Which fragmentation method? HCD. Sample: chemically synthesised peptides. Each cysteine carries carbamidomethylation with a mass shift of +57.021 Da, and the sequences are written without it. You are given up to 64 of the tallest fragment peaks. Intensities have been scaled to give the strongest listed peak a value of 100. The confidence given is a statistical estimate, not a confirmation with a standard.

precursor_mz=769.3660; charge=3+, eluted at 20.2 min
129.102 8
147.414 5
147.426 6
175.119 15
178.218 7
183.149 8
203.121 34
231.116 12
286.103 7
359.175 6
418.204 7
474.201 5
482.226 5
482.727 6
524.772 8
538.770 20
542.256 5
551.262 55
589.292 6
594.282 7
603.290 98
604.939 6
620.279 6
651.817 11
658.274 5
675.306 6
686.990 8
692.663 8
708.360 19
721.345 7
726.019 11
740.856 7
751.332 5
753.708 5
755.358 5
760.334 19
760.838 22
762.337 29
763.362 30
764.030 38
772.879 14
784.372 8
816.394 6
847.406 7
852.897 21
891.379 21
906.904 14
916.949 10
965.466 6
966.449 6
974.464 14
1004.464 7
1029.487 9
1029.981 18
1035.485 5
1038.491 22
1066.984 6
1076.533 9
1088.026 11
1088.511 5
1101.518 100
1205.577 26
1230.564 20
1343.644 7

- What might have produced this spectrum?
  MVQDKHSHLEPLESQEQDR
Confidence: 0.99

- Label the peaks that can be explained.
  y1 = 175.119; a2 = 203.121; b2 = 231.116; b3 = 359.175; y3 = 418.204; b4 = 474.201; b8 2+ = 482.226; b8 2+ isotope = 482.727; b9 2+ = 538.770; y9-H2O 2+ = 542.256; y9 2+ = 551.262; b10-H2O 2+ = 594.282; b10 2+ = 603.290; b11 2+ = 651.817; y5-NH3 = 658.274; y5 = 675.306; y17 3+ = 692.663; b12 2+ = 708.360; b6-H2O = 721.345; y12 2+ = 740.856; y6 = 762.337; prec-H2O 3+ = 763.362; b13 2+ = 772.879; y13 2+ = 784.372; b14 2+ = 816.394; y14 2+ = 852.897; y7 = 891.379; y15 2+ = 916.949; y16 2+ = 974.464; y8 = 1004.464; y17-H2O 2+ = 1029.487; y17-NH3 2+ = 1029.981; y17 2+ = 1038.491; b9 = 1076.533; y18 2+ = 1088.026; y9 = 1101.518; b10 = 1205.577; y10 = 1230.564; y11 = 1343.644